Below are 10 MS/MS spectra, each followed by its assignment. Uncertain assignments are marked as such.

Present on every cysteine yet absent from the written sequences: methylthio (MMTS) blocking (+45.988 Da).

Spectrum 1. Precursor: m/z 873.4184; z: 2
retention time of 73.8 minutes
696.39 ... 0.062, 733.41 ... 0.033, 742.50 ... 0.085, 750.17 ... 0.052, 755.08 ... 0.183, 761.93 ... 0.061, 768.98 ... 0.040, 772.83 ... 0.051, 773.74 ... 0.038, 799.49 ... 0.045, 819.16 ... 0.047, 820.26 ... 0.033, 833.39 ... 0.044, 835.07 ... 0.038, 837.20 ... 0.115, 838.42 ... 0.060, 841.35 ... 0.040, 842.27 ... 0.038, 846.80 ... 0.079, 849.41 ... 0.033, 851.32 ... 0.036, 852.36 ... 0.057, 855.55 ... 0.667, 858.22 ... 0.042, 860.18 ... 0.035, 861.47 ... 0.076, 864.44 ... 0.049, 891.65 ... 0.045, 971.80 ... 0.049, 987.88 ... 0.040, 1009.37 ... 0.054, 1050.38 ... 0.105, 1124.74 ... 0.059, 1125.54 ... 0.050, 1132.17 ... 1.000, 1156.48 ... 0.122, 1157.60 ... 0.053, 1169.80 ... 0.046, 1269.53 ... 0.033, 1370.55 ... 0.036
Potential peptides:
1. YVLTLFDDM[+15.9949]LQEDK: 90%
Peak annotations: y12++ = 742.50 | b7 = 852.36 | y8 = 1009.37 | y9 = 1156.48 | y9 iso1 = 1157.60 | y10 = 1269.53 | y11 = 1370.55

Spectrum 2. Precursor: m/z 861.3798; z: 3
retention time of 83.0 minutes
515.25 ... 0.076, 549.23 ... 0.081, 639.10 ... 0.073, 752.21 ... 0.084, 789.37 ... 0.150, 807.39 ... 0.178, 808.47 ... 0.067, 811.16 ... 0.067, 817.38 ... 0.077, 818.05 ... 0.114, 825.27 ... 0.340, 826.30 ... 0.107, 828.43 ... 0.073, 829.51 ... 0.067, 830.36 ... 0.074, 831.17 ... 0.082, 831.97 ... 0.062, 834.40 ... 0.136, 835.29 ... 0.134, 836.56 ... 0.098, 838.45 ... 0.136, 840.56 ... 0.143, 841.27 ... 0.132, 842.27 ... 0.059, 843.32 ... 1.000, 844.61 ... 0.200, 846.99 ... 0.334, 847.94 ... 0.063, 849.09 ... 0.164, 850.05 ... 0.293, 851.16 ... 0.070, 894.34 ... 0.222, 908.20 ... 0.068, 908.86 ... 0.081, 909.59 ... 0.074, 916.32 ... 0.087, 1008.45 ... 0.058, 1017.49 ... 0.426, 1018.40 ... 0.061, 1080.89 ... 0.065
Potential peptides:
1. SLQGYPFNPCLSEANYLEM[+15.9949]ESK: 90%
Peak annotations: y8++ = 515.25 | b5 = 549.23 | y5 = 639.10 | y6 = 752.21 | b15-H2O++ = 825.27 | b15++ = 834.40 | y14++ = 838.45 | b16++ = 916.32 | y17-H2O++ = 1008.45 | y17++ = 1017.49

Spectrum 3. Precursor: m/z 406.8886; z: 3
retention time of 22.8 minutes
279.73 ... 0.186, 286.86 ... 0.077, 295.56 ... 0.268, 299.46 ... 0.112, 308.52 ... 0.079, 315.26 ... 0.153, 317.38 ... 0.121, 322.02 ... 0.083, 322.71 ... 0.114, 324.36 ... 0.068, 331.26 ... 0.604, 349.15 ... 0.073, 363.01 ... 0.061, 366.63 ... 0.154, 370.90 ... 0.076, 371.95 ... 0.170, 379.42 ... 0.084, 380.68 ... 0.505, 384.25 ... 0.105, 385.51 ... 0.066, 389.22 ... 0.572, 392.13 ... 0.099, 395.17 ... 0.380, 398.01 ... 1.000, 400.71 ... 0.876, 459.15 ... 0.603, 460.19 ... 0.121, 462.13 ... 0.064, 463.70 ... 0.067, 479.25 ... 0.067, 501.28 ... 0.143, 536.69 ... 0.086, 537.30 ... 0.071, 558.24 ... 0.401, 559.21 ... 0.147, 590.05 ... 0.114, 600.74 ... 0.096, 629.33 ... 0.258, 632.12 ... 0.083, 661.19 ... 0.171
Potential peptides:
1. KM[+15.9949]GEQAVQLAK: 99%
Peak annotations: y5++ = 279.73 | b5++ = 295.56 | y6++ = 315.26 | b6-H2O++ = 322.02 | b6++ or y3 = 331.26 | y7++ = 379.42 | b7++ = 380.68 | parent-H2O+++ = 400.71 | y4 = 459.15 | y4 iso1 = 460.19 | b4 = 462.13 | b9++ = 501.28 | b10++ or y10-H2O++ = 536.69 | y5 = 558.24 | y5 iso1 = 559.21 | y6 = 629.33 | b6 = 661.19

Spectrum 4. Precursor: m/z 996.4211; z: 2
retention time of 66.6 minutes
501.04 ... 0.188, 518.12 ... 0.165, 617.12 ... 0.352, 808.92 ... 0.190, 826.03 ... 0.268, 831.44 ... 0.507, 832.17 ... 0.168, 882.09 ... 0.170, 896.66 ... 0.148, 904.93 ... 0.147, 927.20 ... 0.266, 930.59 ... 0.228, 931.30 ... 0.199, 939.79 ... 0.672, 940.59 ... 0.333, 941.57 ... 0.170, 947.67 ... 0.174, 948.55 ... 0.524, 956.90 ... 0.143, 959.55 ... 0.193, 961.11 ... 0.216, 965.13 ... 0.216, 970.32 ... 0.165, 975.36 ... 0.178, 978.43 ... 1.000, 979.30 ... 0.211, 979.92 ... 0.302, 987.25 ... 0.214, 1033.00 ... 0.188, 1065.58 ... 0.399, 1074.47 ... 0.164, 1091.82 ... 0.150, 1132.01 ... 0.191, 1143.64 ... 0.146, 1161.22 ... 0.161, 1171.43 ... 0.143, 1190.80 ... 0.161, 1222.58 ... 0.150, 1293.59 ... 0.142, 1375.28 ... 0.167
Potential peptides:
1. TM[+15.9949]EGDCEVAYTIVQEGGK: 90%
Peak annotations: y5 = 518.12 | y6 = 617.12 | y8 = 831.44 | b8 = 927.20 | a9 = 970.32 | parent-H2O++ = 987.25 | y10 = 1065.58 | b10 = 1161.22 | y12 = 1293.59 | b12 = 1375.28

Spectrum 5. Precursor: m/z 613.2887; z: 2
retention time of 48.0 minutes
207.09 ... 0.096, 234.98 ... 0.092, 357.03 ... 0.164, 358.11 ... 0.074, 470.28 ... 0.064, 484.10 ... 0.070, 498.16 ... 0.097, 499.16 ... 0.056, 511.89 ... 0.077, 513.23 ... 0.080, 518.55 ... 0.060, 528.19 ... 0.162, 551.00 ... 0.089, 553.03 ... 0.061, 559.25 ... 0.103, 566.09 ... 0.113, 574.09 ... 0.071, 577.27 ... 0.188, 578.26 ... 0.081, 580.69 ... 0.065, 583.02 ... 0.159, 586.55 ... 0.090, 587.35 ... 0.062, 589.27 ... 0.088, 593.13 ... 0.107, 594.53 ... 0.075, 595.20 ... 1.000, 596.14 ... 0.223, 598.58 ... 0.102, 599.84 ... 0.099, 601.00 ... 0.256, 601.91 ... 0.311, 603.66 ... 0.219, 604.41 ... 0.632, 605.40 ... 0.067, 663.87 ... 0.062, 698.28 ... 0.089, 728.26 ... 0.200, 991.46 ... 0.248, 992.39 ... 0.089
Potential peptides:
1. AYGGCLSPNAVK: 90%
Peak annotations: a2 = 207.09 | b2 = 234.98 | a5 = 470.28 | b5 = 498.16 | y5 = 528.19 | b6-H2O = 593.13 | parent-H2O++ = 604.41 | b7 = 698.28 | y7 = 728.26 | y10 = 991.46 | y10 iso1 = 992.39

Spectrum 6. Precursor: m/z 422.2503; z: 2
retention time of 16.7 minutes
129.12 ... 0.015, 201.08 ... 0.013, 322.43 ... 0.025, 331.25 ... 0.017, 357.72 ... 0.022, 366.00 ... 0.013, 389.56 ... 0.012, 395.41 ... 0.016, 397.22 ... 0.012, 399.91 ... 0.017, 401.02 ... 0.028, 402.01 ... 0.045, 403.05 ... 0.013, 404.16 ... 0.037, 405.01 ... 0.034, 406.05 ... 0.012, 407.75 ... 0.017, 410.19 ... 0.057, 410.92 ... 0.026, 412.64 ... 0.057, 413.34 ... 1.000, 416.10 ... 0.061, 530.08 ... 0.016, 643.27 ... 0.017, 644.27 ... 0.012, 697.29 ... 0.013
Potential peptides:
1. EALKAPSK: 99%
Peak annotations: y6++ = 322.43 | y7++ = 357.72 | y4 = 402.01 | y4 iso1 = 403.05 | parent-H2O++ = 413.34

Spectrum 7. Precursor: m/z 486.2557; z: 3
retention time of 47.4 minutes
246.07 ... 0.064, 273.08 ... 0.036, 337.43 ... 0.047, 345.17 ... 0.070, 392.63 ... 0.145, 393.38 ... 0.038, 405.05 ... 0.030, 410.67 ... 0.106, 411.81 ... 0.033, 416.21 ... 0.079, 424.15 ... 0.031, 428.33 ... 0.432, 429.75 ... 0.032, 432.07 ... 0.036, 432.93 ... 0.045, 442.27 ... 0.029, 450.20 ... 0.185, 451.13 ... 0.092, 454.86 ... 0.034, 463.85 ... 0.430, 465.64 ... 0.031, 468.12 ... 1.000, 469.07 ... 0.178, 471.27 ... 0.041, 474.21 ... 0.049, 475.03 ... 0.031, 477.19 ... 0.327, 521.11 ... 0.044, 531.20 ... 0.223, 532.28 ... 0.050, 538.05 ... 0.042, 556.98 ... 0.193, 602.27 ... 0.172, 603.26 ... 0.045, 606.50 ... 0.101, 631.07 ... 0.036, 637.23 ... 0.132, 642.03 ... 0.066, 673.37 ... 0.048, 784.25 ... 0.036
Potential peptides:
1. HEVTAVFAADAVAR: 99%
Peak annotations: y2 = 246.07 | y3 = 345.17 | b7++ = 392.63 | y8++ = 410.67 | y4 = 416.21 | b8++ = 428.33 | b9++ = 463.85 | y5 = 531.20 | y5 iso1 = 532.28 | b11++ = 556.98 | y6 = 602.27 | y6 iso1 = 603.26 | b12++ = 606.50 | b6 = 637.23 | y7 = 673.37 | b7 = 784.25

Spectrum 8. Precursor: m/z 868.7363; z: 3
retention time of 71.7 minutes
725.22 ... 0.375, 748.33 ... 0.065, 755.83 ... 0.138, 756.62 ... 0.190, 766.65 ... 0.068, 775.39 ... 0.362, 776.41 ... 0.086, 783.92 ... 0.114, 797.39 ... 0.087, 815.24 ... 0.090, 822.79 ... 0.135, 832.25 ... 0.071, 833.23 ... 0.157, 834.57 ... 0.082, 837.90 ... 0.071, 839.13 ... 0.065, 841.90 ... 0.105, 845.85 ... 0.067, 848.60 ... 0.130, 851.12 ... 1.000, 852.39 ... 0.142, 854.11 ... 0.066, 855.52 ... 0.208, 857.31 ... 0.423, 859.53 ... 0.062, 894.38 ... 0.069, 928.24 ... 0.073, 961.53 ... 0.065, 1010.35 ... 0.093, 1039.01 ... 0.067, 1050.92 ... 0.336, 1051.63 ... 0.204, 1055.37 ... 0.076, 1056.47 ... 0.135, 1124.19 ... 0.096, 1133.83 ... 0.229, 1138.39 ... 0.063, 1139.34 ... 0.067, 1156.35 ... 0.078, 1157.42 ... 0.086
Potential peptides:
1. QVYDDGTLYTPEVLDM[+15.9949]TTEELR: 60%
Peak annotations: y12++ = 725.22 | y6 = 748.33 | y13++ = 775.39 | b15++ = 855.52 | y14++ = 857.31 | y8 = 1010.35 | b9 = 1055.37 | b10 = 1156.35

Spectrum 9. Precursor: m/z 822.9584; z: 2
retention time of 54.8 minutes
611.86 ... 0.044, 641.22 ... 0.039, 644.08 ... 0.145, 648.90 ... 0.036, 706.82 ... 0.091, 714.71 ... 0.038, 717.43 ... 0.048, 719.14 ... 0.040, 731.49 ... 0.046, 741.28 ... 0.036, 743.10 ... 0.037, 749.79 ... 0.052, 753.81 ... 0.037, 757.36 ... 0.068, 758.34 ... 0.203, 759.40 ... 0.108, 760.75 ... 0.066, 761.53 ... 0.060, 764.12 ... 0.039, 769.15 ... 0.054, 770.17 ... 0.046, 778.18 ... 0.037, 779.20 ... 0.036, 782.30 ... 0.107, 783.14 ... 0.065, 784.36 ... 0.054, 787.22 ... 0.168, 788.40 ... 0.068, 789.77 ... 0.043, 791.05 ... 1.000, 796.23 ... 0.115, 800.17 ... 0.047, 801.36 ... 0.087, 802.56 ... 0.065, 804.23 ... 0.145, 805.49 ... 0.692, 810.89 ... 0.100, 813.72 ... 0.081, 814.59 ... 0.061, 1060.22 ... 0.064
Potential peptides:
1. RVQSGIQM[+15.9949]LQEIVK: 90%
Peak annotations: b11++ = 644.08 | parent-H2O++ = 813.72

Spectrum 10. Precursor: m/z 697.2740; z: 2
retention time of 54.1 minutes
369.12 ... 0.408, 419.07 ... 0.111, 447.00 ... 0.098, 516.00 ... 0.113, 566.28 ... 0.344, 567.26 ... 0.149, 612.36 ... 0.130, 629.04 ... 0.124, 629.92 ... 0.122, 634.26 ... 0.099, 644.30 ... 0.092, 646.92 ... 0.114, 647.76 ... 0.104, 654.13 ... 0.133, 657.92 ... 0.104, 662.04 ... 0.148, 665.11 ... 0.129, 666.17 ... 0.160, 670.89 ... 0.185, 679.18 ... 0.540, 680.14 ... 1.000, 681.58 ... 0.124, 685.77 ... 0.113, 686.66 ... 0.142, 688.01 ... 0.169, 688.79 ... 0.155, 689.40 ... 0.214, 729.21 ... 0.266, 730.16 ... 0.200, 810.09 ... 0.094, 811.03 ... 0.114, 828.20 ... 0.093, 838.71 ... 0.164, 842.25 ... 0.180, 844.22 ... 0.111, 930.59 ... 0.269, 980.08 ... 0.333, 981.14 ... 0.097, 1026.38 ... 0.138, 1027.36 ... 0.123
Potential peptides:
1. ECEGSLYFDER: 90%
Peak annotations: y3 = 419.07 | b4-H2O = 447.00 | y4 = 566.28 | y4 iso1 = 567.26 | b6 = 665.11 | y5 = 729.21 | b7-H2O = 810.09 | b7 = 828.20 | y6 = 842.25

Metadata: Organisms in this study: Caenorhabditis elegans and Homo sapiens. Conditions of this sample: material: whole worms; genotype: HA::PAQR-2 (endogenous tag); extract: anti-HA immunoprecipitate; method: Orbitrap Fusion, CID ion trap. The proteins were cleaved with trypsin. Precursors were fragmented using CID. Expect fragment mass errors of up to 0.5 m/z.